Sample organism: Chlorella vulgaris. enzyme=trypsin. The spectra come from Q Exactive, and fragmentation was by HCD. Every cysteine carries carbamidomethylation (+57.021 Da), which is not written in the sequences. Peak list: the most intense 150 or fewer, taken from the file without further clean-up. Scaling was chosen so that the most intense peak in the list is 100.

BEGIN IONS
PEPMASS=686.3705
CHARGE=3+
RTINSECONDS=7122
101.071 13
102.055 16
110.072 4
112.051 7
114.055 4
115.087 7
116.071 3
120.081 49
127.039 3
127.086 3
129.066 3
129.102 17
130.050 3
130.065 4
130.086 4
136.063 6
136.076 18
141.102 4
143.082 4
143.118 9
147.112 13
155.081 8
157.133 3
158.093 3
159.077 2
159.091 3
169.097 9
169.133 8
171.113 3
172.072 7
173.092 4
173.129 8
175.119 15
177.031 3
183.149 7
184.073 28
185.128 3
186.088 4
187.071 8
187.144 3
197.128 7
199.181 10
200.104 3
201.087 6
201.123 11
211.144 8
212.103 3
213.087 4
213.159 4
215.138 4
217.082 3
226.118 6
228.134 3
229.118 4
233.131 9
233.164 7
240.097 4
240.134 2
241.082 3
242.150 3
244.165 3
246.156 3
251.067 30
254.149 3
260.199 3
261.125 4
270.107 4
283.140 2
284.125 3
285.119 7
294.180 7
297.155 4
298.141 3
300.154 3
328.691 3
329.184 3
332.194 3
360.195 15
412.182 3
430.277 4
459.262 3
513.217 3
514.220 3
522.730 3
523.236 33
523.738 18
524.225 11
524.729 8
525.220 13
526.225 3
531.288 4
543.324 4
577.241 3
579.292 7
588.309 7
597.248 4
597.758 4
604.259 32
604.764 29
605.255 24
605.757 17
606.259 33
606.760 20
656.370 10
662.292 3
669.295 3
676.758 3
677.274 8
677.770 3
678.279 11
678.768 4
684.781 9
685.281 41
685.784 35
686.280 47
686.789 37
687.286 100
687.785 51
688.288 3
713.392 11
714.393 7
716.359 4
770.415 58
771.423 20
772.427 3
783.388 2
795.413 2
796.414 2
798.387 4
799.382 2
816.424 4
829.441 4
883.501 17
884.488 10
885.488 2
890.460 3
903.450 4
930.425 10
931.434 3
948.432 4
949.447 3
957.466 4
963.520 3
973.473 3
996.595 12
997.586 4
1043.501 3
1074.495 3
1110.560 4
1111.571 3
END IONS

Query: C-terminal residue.
Arginine (R).

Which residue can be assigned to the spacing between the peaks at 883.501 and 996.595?
Peak-to-peak difference 113.094; matches leucine or isoleucine (L/I), residue mass 113.084.

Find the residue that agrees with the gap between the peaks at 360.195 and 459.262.
The separation is 99.067, consistent with valine (V) at residue mass 99.068.

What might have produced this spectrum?
M(ox)IVVESDGTIIIGGPEAIAR [almost certain, 99%]

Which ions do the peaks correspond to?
{"102.055": "imm(E)", "158.093": "y1-NH3", "175.119": "y1", "197.128": "b2-CH4SO", "212.103": "GGP internal", "228.134": "IGG internal", "233.131": "a2", "246.156": "y2", "261.125": "b2", "284.125": "GPE internal", "298.141": "PEA internal", "328.691": "y6 2+", "360.195": "b3", "430.277": "y4", "459.262": "b4", "588.309": "b5", "656.370": "y6", "713.392": "y7", "714.393": "y7 iso1", "770.415": "y8", "771.423": "y8 iso1", "772.427": "y8 iso2", "783.388": "b8-CH4SO", "883.501": "y9", "930.425": "b9-H2O", "931.434": "b9-H2O iso1", "948.432": "b9", "996.595": "y10", "1043.501": "b10-H2O"}